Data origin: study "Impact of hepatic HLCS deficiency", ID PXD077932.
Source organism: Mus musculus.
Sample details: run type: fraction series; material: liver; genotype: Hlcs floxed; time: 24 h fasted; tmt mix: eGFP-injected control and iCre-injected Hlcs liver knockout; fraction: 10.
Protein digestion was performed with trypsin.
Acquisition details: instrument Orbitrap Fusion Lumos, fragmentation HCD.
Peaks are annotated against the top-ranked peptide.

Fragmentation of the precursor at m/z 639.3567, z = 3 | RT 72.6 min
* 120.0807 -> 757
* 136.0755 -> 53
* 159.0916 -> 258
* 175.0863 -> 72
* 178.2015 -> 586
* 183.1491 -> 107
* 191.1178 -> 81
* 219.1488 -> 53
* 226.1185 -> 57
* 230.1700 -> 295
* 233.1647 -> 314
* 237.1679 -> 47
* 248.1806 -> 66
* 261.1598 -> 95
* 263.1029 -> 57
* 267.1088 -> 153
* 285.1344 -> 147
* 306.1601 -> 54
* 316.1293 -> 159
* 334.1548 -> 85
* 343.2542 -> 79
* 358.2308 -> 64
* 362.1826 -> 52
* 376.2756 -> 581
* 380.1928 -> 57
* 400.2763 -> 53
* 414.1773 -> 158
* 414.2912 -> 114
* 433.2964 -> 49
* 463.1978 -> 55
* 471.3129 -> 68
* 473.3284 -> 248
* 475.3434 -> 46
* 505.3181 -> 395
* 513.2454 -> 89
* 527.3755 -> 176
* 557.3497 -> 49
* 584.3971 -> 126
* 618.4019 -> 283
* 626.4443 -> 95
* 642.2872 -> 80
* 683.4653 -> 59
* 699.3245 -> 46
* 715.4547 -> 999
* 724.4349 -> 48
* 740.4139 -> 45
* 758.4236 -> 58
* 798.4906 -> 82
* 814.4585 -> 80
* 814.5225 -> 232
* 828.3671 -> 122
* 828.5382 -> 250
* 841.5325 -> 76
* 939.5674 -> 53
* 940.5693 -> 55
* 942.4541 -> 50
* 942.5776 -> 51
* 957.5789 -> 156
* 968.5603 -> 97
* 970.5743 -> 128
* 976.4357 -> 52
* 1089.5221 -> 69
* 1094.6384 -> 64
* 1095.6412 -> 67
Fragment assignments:
  376.2756 y1 +K(+229.16)
  505.3181 y2 +E
  618.4019 y3 +L
  715.4547 y4 +P
  358.2308 y4++
  828.5382 y5 +L
  957.5789 y6 +E
  1094.6384 y7 +H
  261.1598 b2 +IF
  939.5674 y6-H2O
  233.1647 a2
  267.1088 internal HE
  285.1344 internal FH
  306.1601 internal FW-CO
  316.1293 internal WE
  334.1548 internal FW
  362.1826 internal HEL-H2O
  380.1928 internal HEL
  414.1773 internal FHE
  463.1978 internal FWE
  513.2454 internal EVFH
  120.0807 imm. F
  159.0916 imm. W
  230.1700 tag ion
  940.5693 y6-H2O isotope
  1095.6412 y7 isotope
Suggested sequence: IFWEVFHELPLEK(+229.16) - high
Modifications: a TMT 6/10/11-plex tag on K13; Chemical formula: C92[13C]4H139N18[15N]O22; Calculated mass: 1915.0447 Da; Precursor mass error: +1.9 ppm; Intensity explained: 61%; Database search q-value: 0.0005; From protein: Probable E3 ubiquitin-protein ligase HERC4 (Herc4, Q6PAV2); Measured neutral mass: 1915.048 Da; Stretches of unproven order: I1-F2, W3-F6